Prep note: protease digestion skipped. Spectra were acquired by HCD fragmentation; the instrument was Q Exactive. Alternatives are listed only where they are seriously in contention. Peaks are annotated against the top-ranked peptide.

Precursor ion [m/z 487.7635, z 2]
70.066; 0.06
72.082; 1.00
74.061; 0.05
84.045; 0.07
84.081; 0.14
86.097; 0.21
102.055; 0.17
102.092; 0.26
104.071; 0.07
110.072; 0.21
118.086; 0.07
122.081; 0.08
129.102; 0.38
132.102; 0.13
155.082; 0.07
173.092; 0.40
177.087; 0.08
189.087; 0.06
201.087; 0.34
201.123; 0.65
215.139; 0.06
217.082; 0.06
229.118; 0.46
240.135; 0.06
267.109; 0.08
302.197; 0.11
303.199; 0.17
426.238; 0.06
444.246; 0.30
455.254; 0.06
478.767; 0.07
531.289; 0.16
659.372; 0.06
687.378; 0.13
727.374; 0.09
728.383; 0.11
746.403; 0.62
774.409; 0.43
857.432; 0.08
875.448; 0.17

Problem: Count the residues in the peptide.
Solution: The peptide is 9 residues long.

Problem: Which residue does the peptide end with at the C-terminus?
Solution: L/I (leucine or isoleucine).

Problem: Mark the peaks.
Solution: imm P 70.07 | imm V 72.08 | imm T 74.06 | imm E-H2O 84.05 | imm K-NH3 84.08 | imm L/I 86.10 | imm E 102.06 | y1 132.10 | int. ES-CO 189.09 | a2 201.12 | y2-H2O 215.14 | int. ES 217.08 | b2 229.12 | y4-H2O 426.24 | y4 444.25 | y6 659.37 | y7 746.40 | y8-H2O 857.43 | y8 875.45

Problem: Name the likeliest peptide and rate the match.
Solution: VESSKPNTL
How sure: 99%

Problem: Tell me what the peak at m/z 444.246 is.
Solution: m/z 444.246 is labelled y4, which refers to the last 4 residues (PNTL), charge 1+.